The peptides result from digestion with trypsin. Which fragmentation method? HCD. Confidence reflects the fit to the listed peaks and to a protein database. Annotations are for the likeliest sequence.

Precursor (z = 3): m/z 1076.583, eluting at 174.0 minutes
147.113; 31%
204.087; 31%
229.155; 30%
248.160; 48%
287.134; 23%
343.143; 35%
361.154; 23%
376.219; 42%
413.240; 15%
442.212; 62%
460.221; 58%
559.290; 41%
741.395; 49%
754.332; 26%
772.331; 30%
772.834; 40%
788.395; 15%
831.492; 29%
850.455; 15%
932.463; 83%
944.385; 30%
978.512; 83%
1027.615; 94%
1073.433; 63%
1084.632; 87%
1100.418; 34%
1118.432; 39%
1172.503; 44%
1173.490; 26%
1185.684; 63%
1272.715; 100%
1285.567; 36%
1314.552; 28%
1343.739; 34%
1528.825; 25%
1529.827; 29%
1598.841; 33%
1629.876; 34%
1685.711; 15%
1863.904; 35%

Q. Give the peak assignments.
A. 147.113 = y1, 248.160 = y2, 287.134 = int TGQ, 343.143 = b3-H2O, 361.154 = b3, 376.219 = y3, 442.212 = b4-H2O, 460.221 = b4, 559.290 = b5, 741.395 = b14-H2O^2, 788.395 = b7, 831.492 = y7, 850.455 = b16^2, 978.512 = b19^2, 1027.615 = y9, 1084.632 = y10, 1185.684 = y11, 1272.715 = y12, 1528.825 = y15, 1529.827 = y15 isotope, 1598.841 = b15, 1629.876 = y16

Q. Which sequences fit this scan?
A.
1) [Carbamyl]-VMSVVQTKPVQTSAVTGQASTGPVTQIIQTK, 99%

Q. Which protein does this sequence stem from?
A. Host cell factor 1 (HCFC1, P51610), residues 683 to 713.

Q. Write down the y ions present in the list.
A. y1, y2, y3, y7, y9, y10, y11, y12, y15 and y16.